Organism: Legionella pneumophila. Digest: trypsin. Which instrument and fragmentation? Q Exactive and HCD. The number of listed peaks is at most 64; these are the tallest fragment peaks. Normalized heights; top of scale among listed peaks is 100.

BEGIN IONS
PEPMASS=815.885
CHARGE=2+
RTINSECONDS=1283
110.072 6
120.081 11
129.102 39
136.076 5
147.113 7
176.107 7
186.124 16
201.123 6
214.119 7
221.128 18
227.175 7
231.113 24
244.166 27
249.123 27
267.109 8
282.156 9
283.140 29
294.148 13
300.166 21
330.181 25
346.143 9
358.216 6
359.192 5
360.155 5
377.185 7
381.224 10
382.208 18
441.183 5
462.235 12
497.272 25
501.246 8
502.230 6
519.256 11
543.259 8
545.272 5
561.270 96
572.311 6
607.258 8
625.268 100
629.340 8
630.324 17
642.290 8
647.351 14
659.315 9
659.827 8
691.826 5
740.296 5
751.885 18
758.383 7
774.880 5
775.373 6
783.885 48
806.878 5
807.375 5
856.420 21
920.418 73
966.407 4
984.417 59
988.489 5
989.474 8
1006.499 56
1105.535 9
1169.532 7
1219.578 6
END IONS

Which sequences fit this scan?
- FTVNGKPFDPSM(+15.99)M(+15.99)K (confident)

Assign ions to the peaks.
147.11 [y1+] | 294.15 [y2+] | 441.18 [y3+] | 625.27 [y5+] | 740.30 [y6+] | 984.42 [y8+] | 1169.53 [y10+] | 642.29 [y11++] | 691.83 [y12++] | 249.12 [b2+] | 462.24 [b4+] | 519.26 [b5+] | 647.35 [b6+] | 1006.50 [b9+] | 129.10 [y1-H2O+] | 377.19 [y3-CH4SO+] | 561.27 [y5-CH4SO+] | 607.26 [y5-H2O+] | 920.42 [y8-CH4SO+] | 966.41 [y8-H2O+] | 1105.54 [y10-CH4SO+] | 1219.58 [y11-CH4SO+] | 659.83 [y12-CH4SO++] | 231.11 [b2-H2O+] | 330.18 [b3-H2O+] | 501.25 [b5-H2O+] | 502.23 [b5-NH3+] | 629.34 [b6-H2O+] | 630.32 [b6-NH3+] | 988.49 [b9-H2O+] | 989.47 [b9-NH3+] | 221.13 [a2+] | 783.89 [precursor-CH4SO++] | 806.88 [precursor-H2O++] | 807.38 [precursor-NH3++] | 186.12 [int(GK)] | 201.12 [int(TV)] | 214.12 [int(VN)] | 300.17 [int(NGK)] | 360.16 [int(PFD)] | 120.08 [immonium F]

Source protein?
DUF945 domain-containing protein (JBK99_07375, A0A4V4P5E0), residues 479 to 492 (other genes whose proteins hold it: 5).

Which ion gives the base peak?
That peak, m/z 625.268, is y5+: the last 5 residues (PSMMK), charge 1+.